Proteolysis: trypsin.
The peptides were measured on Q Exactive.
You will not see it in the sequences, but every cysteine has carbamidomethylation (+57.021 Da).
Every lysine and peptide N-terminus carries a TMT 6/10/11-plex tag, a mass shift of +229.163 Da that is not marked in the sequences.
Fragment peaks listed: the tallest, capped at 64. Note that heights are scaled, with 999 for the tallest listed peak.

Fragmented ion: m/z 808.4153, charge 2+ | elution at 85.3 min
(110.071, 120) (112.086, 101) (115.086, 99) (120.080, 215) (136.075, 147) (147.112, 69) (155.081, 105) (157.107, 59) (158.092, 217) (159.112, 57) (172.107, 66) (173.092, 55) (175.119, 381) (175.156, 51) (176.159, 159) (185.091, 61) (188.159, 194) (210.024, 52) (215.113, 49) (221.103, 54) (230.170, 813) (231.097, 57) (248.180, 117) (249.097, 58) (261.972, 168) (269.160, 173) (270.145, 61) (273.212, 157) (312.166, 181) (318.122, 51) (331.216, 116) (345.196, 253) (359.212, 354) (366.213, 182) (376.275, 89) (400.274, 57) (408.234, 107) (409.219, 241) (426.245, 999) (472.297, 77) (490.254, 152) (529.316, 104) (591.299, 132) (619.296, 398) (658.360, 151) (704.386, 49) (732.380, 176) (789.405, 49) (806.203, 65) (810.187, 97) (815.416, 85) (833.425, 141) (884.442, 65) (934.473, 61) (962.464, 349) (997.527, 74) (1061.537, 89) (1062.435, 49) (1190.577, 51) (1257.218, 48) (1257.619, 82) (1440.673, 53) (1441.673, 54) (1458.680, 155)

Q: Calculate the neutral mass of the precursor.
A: Result 1614.816 Da; calc: (m/z − 1.00728) × 2.

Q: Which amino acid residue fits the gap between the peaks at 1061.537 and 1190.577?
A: Gap 129.040: glutamate (E), residue mass 129.043.

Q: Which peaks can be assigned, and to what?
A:
mz,ion
112.086,imm R-NH3
155.081,int PG
157.107,y1-H2O+
158.092,y1-NH3+
175.119,y1+
215.113,y2-NH3+
230.170,whole tag
231.097,int TE
312.166,y3-NH3+
331.216,a1+
359.212,b1+
408.234,y4-H2O+
409.219,y4-NH3+
426.245,y4+
490.254,b2+
591.299,a3+
619.296,b3+
704.386,a4+
732.380,b4+
815.416,b5-H2O+
833.425,b5+
884.442,y8+
934.473,a6+
962.464,b6+
997.527,y9+
1061.537,b7+
1190.577,b8+
1257.619,y11+

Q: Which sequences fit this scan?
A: EMEITEVEPPGR, 99%